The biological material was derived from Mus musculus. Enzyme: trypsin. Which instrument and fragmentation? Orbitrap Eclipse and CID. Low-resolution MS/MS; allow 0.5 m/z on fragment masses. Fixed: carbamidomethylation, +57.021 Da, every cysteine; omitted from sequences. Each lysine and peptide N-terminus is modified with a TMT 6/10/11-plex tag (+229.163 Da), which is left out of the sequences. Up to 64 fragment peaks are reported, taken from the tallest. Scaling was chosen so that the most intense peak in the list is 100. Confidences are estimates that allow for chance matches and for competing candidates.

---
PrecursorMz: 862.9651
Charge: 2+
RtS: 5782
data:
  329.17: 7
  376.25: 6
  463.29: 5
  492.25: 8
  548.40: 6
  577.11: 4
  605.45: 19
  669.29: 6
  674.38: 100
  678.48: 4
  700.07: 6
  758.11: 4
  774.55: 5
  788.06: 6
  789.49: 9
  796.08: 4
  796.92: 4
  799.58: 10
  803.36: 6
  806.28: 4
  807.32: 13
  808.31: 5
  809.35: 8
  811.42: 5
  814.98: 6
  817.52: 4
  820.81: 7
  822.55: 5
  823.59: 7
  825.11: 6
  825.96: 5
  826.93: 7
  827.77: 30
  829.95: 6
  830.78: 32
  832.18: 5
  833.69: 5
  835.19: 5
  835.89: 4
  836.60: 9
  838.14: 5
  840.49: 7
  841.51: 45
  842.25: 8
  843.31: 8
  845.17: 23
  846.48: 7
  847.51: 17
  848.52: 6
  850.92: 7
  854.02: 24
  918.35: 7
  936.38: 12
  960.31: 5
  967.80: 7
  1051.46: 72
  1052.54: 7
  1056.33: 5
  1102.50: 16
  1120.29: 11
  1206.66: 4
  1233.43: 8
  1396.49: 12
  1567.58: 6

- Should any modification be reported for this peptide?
  Yes, it has oxidation on W4.

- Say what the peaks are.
  674.38 y_4 | 1051.46 b_6 | 854.02 p-H2O++ | 605.45 b_3 | 1102.50 y_7-H2O | 807.32 b_4 | 1396.49 y_9 | 936.38 b_5 | 1120.29 y_7 | 789.49 y_5 or b_4-H2O | 492.25 b_2 | 1233.43 y_8 | 1052.54 b_6 13C | 329.17 b_1 | 376.25 y_1 | 463.29 y_2 | 808.31 b_4 13C

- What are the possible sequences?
  VYLW(+15.99)EDPNSK (very likely, 90%)